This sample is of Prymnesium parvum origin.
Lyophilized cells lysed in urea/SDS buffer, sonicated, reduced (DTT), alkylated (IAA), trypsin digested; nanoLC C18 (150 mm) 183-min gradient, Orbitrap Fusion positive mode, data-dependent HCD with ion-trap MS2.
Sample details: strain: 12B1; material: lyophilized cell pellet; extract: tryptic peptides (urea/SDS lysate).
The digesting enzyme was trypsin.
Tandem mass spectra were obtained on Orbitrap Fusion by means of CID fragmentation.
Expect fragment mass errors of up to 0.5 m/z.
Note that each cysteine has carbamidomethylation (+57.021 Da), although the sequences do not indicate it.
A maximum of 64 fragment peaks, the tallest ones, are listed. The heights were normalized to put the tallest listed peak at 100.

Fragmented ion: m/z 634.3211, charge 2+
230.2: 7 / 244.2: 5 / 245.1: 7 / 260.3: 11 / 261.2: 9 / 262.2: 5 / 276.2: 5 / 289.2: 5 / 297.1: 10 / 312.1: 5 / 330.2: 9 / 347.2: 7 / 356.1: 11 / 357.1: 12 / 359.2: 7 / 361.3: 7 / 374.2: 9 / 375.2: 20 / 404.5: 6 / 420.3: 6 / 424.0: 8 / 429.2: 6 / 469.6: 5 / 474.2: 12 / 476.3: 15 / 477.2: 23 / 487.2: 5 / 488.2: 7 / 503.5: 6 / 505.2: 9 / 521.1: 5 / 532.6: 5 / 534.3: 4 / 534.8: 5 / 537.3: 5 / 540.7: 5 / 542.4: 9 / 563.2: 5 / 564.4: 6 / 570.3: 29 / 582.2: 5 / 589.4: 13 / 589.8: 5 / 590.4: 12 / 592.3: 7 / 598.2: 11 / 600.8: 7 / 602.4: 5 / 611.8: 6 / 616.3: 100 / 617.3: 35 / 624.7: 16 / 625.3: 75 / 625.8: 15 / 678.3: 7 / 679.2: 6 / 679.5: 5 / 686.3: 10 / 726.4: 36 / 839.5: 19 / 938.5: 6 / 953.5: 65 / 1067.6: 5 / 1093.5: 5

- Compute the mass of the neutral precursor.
  1266.628 Da, obtained as 2 × (m/z − 1.00728).

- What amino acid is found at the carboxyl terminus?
  Residue: arginine (R).

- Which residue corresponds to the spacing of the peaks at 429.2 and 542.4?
  Subtraction gives 113.2, which matches the residue mass of leucine or isoleucine (L/I) (113.1).

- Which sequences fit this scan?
  TVEVLHDGQGGR [very strong, 99%]

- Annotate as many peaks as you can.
  - y3, 289.2
- b3, 330.2
- y8^2, 420.3
- b4, 429.2
- y5, 474.2
- y10^2, 534.3
- b5, 542.4
- y6, 589.4
- precursor-H2O^2, 625.3
- y7, 726.4
- y8, 839.5
- y9, 938.5
- y10, 1067.6
- b11, 1093.5

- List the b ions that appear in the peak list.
  b3, b4, b5 and b11.

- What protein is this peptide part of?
  Mannosyltransferase (AB1Y20_003856, A0AB34J8G0), residues 484 to 495.

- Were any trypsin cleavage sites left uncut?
  Missed cleavages: none.